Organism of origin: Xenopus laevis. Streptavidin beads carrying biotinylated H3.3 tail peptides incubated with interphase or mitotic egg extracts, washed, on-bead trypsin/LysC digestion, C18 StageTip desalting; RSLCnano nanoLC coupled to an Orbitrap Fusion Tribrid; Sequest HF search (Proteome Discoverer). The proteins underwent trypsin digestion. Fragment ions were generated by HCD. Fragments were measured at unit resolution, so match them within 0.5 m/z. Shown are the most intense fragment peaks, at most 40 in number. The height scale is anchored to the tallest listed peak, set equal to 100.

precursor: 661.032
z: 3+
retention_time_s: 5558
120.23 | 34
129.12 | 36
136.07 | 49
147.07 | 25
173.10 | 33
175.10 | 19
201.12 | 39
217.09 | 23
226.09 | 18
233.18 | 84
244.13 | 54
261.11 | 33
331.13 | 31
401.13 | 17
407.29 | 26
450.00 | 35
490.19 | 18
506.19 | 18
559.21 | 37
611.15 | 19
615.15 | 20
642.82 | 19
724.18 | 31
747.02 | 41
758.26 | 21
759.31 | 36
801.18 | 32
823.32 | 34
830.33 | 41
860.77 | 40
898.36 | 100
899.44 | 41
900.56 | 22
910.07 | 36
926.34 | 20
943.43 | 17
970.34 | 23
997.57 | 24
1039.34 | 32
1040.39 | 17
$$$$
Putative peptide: IFTDEQHLVPPLVTFPK [90%]
PTMs: none | Formula: C95H145N21O25 | Calculated mass: 1980.0720 Da | Matched intensity: 43% | Bonds covered: 6 of 16 | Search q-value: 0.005 | Source protein: protein SSUH2 homolog isoform X1 (ssuh2.L, A0A1L8GPH4) | Residues: 347-363 | Taxon: Xenopus laevis | Order taken from the database: I1-F2, T3-L8, P11-F15
Identified fragments: y1 at 147.07, y2 at 244.13, y7^2+ at 401.13, y8 at 898.36, y8^2+ at 450.00, y9 at 997.57, b2 at 261.11, y1-18 at 129.12, y2-18 at 226.09, y9-18^2+ at 490.19, a2 at 233.18, y15^2+ or b15-18^2+ at 860.77, immonium F at 120.23, y8 13C at 899.44